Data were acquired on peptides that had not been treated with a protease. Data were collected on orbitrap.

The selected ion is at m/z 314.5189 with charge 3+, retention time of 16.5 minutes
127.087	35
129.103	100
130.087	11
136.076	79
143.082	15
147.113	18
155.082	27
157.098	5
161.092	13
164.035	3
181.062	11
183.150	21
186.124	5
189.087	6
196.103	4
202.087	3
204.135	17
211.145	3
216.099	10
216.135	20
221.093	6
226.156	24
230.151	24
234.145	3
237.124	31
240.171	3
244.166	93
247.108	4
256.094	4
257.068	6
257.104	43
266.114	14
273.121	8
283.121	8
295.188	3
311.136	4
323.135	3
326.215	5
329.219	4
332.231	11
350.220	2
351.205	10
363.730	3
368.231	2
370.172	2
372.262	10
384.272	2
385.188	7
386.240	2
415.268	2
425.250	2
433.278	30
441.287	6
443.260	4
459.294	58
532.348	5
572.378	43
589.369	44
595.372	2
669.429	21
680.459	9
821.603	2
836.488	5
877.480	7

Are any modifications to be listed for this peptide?
No, none to report.

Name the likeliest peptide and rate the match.
SQGPISKPK, 99%

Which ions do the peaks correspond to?
y1-H2O: 129.103
y2: 244.166
y4: 459.294
y5: 572.378
y2-H2O: 226.156
y4²⁺: 230.151
y6: 669.429
y1: 147.113
y1-NH3: 130.087
y3: 372.262
b2: 216.099
b3: 273.121
y4-H2O: 441.287
y6-H2O²⁺: 326.215
b3-NH3: 256.094
ISK internal: 329.219
y7²⁺: 363.730
b4: 370.172

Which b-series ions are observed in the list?
b2, b3 and b4.

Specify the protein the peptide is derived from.
Bromodomain-containing protein 2 (BRD2, P25440), residues 538 to 546.